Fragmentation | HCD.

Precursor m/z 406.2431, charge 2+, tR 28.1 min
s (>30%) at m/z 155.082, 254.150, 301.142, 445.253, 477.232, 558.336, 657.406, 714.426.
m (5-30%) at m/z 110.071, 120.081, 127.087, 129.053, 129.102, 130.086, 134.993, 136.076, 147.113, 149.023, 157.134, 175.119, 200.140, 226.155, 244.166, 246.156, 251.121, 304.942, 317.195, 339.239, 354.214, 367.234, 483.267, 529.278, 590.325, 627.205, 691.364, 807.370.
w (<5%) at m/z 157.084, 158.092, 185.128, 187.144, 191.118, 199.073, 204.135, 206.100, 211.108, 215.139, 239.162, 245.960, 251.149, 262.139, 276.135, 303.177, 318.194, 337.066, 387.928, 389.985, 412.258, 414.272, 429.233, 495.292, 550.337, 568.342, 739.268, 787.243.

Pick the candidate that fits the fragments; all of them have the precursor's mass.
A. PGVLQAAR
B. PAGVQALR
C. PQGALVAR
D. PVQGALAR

PGVLQAAR, listed as A. Counting the matched b and y ions gives 11 for A, 2 for B, 3 for C and 3 for D.

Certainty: 0.99
Peak assignments: a2 = 127.087, b2 = 155.082, y1-NH3 = 158.092, y1 = 175.119, a3 = 226.155, y2 = 246.156, b3 = 254.150, y3 = 317.195, a4 = 339.239, b4 = 367.234, internal-VLQA = 412.258, y4 = 445.253, b5 = 495.292, y5 = 558.336, y6 = 657.406, y7 = 714.426